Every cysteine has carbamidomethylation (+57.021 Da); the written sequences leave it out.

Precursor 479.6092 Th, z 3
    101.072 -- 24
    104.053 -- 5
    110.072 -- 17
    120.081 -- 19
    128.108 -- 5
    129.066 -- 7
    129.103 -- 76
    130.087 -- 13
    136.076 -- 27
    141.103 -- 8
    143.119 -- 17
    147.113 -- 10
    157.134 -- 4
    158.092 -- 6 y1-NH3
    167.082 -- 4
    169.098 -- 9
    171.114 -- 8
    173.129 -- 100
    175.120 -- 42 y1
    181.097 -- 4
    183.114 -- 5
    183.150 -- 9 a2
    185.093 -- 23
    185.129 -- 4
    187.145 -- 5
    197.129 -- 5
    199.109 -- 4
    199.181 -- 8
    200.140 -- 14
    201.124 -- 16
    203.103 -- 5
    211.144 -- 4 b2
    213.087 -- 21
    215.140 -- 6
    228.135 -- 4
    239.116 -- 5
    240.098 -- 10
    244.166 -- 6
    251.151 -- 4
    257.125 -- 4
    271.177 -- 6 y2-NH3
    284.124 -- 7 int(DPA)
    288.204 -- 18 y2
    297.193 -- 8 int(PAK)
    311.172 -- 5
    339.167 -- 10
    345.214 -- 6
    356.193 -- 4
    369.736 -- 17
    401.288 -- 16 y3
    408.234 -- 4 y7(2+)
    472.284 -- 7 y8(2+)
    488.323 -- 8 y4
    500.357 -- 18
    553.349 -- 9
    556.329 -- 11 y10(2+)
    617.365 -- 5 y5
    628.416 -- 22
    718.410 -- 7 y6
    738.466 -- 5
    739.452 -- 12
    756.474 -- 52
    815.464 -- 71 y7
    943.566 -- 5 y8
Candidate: LPDPAKPTESIIR
Confidence in the match: 0.99
Modifications: none
Molecular formula: C64H109N17O20
Theoretical neutral mass: 1435.8035 Da
Mass error: +1.6 ppm
Backbone bonds with an ion: 10 of 12
Protein: Nitrate reductase [NADPH] (nit-3, P08619)
Residues: 764-776
Stretches of unproven order: L1-P2, P4-A5

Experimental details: The sample under study is from Neurospora crassa. Conditions of this sample: strain: FGSC 2489; genotype: wild type; medium: Vogel's salts, pre-grown on 2% sucrose; treatment: D-xylose; dose: 2 mM; time: 2 minute. The proteins had been digested by trypsin. Instrument | Q Exactive.